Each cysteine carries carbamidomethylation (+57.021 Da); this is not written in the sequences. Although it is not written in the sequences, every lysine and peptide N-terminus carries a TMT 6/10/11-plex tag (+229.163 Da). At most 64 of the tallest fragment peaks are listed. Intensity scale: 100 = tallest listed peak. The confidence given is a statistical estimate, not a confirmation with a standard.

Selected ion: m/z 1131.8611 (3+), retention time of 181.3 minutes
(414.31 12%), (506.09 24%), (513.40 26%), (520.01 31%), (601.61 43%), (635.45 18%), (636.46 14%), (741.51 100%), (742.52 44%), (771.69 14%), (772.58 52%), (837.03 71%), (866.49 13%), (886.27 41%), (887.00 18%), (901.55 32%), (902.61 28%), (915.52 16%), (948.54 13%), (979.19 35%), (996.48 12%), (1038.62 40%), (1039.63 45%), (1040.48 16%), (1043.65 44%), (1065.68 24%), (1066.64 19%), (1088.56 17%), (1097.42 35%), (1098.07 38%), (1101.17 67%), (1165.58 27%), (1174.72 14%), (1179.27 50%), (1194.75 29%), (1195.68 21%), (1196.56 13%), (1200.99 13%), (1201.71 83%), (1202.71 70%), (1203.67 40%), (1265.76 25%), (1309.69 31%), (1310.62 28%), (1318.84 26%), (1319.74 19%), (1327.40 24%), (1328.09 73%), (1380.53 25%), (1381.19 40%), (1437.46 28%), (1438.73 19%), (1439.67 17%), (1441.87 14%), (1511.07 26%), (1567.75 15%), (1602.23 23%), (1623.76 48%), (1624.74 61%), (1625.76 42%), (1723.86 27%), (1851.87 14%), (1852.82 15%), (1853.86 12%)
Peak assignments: 635.45: y5+, 1065.68: y9+, 1194.75: y10+, 1309.69: y11+, 1438.73: y12+, 1623.76: y14+, 1851.87: y16+, 1097.42: y19++, 1327.40: y22++, 414.31: b2+, 513.40: b3+, 741.51: b5+, 901.55: b6+, 1038.62: b7+, 520.01: b7++, 1201.71: b8+, 601.61: b8++, 886.27: b13++, 1200.99: b19++, 1380.53: b22++, 742.52: b5+ isotope, 1066.64: y9+ isotope, 1195.68: y10+ isotope, 1202.71: b8+ isotope, 1310.62: y11+ isotope, 1439.67: y12+ isotope, 1624.74: y14+ isotope, 1852.82: y16+ isotope
Assignment: ALVLDCHYPEDEVGQEDEAES(+27.99)DIFSIR - 65%
Neutral mass: 3392.561 Da

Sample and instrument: Sample organism: Homo sapiens. Sample details: run type: fraction series; strain: Jurkat; material: cells; health: T-cell acute lymphoblastic leukemia cell line; time: 4 hours; tmt channels: vehicle (DMSO) x3, ALV1 1 µM, ALV2 1 µM; fraction: 22. Peptides were produced with trypsin as the protease. For these measurements the instrument was Orbitrap Fusion Lumos and fragmentation was done by CID. Expect fragment mass errors of up to 0.5 m/z.